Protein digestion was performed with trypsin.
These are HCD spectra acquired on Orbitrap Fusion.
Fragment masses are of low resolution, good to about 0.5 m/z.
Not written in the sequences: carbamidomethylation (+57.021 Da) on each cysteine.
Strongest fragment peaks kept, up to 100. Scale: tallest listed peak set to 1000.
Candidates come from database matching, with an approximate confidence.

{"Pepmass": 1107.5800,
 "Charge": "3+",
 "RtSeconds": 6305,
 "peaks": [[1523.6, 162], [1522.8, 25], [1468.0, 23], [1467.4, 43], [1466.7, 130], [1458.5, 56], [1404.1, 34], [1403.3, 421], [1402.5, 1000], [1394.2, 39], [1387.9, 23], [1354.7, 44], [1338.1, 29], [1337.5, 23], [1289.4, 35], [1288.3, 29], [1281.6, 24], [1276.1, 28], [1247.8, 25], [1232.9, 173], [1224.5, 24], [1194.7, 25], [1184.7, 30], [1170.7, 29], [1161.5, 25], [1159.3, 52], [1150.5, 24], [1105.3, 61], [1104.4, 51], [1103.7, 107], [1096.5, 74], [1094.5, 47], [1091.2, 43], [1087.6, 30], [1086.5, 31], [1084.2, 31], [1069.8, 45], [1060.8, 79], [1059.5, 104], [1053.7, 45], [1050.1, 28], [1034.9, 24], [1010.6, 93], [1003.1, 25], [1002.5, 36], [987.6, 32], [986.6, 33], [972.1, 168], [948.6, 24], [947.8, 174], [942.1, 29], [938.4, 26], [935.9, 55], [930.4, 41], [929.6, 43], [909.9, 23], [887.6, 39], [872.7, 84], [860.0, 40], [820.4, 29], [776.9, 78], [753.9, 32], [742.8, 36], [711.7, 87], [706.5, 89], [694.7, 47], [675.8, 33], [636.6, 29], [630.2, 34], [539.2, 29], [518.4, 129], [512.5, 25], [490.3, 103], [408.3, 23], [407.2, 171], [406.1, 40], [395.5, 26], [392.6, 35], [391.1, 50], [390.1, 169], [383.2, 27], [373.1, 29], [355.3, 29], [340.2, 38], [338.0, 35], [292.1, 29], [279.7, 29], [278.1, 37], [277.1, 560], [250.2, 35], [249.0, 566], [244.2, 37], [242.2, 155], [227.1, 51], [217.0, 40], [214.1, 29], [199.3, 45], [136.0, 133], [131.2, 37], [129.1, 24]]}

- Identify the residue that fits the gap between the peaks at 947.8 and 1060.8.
  A difference of 113.0 is observed; it matches leucine or isoleucine (L/I), residue mass 113.1.

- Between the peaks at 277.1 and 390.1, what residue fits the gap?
  Gap 113.0: leucine or isoleucine (L/I), residue mass 113.1.

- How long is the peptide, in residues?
  30 residues long.

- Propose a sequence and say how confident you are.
    YILQPEIFSILERGETGAGGEIQLTDAMIR (99%)

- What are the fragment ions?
  y4 490.3 | y6 706.5 | y8 947.8 | y9 1060.8 | y20^2+ 1059.5 | y22^2+ 1159.3 | y23^2+ 1232.9 | y24^2+ 1289.4 | y26^2+ 1402.5 | y27^2+ 1466.7 | b2 277.1 | b3 390.1 | b4 518.4 | y27-18^3+ 972.1 | a2 249.0 | b3 isotope 391.1